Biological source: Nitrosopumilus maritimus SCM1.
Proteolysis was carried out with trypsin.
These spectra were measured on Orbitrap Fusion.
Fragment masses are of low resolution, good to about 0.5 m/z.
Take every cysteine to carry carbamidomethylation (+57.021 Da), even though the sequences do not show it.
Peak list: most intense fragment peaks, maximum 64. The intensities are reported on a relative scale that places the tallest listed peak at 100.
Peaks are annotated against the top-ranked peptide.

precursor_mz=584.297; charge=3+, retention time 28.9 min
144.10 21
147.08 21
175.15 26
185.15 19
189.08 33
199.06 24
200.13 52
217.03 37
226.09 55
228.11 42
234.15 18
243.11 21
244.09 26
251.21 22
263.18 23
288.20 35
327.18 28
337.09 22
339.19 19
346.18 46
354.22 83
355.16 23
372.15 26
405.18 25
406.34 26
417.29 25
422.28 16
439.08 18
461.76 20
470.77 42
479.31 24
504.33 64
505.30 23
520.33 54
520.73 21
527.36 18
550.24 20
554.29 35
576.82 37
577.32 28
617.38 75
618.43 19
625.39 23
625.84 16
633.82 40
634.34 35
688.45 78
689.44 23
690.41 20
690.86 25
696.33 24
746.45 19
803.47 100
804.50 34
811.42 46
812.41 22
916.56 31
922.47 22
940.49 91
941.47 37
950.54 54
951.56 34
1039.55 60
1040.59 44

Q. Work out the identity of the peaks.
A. y1+ at 147.08; y4+ at 346.18; y5+ at 417.29; y6+ at 554.29; y7+ at 625.39; y8+ at 696.33; y9++ at 406.34; y11+ at 1039.55; y11++ at 520.33; y12++ at 576.82; y13++ at 633.82; y14++ at 690.86; b2+ at 244.09; b3+ at 372.15; y2-H2O+ at 200.13; b2-H2O+ at 226.09; b8-H2O++ or y10-H2O++ at 461.76; y10++ or b8++ at 470.77; b8-H2O+ or y10-H2O+ at 922.47; y10+ or b8+ at 940.49; y11+ iso1 at 1040.59

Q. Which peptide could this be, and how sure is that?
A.
  ENQINLVEDAAHAAGAK - 99%

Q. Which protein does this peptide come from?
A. Glutamine--scyllo-inositol transaminase (Nmar_0132, A9A1R1), residues 148 to 164.

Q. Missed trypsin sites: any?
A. No, none.